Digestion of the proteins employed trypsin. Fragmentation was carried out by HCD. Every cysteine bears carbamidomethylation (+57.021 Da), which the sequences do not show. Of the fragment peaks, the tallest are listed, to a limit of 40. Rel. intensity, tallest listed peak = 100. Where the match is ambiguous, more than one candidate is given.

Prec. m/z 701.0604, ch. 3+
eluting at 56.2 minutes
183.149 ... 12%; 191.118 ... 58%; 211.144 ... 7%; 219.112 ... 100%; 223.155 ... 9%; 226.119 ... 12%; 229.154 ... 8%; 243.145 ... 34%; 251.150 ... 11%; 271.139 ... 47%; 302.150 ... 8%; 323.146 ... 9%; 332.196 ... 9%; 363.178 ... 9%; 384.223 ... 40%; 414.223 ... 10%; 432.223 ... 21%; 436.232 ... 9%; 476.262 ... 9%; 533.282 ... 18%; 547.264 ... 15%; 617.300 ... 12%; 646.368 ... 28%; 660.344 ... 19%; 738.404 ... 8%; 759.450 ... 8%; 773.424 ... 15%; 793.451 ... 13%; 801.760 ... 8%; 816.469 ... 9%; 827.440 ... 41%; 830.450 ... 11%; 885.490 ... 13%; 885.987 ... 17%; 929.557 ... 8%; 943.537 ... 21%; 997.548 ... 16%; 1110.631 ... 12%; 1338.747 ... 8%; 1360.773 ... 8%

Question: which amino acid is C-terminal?
Tyrosine, written Y.

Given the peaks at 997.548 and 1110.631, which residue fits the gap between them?
Spacing 113.083 -> leucine or isoleucine (L/I), residue mass 113.084.

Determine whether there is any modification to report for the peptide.
None to report.

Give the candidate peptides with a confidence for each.
FALPSPQHILGLPIGQHIY
Confidence in the match: 99%

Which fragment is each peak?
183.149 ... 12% [int LP-28]; 191.118 ... 58% [a2]; 211.144 ... 7% [int LP]; 219.112 ... 100% [b2]; 223.155 ... 9% [int HI-28]; 226.119 ... 12% [int PQ]; 229.154 ... 8% [unknown]; 243.145 ... 34% [unknown]; 251.150 ... 11% [int HI]; 271.139 ... 47% [unknown]; 302.150 ... 8% [unknown]; 323.146 ... 9% [int GQH]; 332.196 ... 9% [b3]; 363.178 ... 9% [int PQH]; 384.223 ... 40% [unknown]; 414.223 ... 10% [y7^2+]; 432.223 ... 21% [y3]; 436.232 ... 9% [int IGQH]; 476.262 ... 9% [int PQHI]; 533.282 ... 18% [int PIGQH]; 547.264 ... 15% [int PSPQH]; 617.300 ... 12% [y5]; 646.368 ... 28% [int PQHILG]; 660.344 ... 19% [int PSPQHI]; 738.404 ... 8% [unknown]; 759.450 ... 8% [unknown]; 773.424 ... 15% [unknown]; 793.451 ... 13% [y14^2+]; 801.760 ... 8% [unknown]; 816.469 ... 9% [unknown]; 827.440 ... 41% [y7]; 830.450 ... 11% [unknown]; 885.490 ... 13% [y16^2+]; 885.987 ... 17% [y16^2+ isotope]; 929.557 ... 8% [unknown]; 943.537 ... 21% [unknown]; 997.548 ... 16% [y9]; 1110.631 ... 12% [y10]; 1338.747 ... 8% [unknown]; 1360.773 ... 8% [y12]

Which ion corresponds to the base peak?
That's b2 at m/z 219.112, in other words the first 2 residues (FA), charge 1+.

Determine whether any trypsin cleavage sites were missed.
Zero missed sites.

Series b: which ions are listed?
b2 and b3.

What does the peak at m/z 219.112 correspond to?
Identity of m/z 219.112: b2 - the first 2 residues (FA), charge 1+.